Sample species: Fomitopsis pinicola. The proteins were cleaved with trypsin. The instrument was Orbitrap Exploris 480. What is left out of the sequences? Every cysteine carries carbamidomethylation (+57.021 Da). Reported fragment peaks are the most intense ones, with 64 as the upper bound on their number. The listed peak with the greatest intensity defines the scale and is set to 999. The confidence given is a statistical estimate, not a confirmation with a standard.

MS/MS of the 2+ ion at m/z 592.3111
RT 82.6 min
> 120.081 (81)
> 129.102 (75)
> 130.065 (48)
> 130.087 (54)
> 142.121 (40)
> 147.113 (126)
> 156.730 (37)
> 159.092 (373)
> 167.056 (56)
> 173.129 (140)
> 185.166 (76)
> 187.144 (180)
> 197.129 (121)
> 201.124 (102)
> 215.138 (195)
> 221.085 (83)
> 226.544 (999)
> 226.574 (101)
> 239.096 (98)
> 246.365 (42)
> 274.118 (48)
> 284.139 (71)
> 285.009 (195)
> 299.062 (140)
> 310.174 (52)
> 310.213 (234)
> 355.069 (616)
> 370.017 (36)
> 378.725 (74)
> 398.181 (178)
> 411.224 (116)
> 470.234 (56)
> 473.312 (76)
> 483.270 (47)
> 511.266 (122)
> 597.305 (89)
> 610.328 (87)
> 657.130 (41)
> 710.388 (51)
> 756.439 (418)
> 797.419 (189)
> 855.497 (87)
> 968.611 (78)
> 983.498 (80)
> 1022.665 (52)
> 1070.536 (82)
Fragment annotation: y1+ (147.113); y2+ (310.174); y3+ (411.224); y4+ (597.305); y5+ (710.388); y6+ (797.419); y7+ (983.498); y8+ (1070.536); b2+ (201.124); y1-H2O+ (129.102); y1-NH3+ (130.087); a2+ (173.129); Imm-W (159.092)
Proposed sequence: LSWSIWTYK - very high, 99%
Modified residues: none
Error: +0.3 ppm
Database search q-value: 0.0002
Order not shown by the fragments: none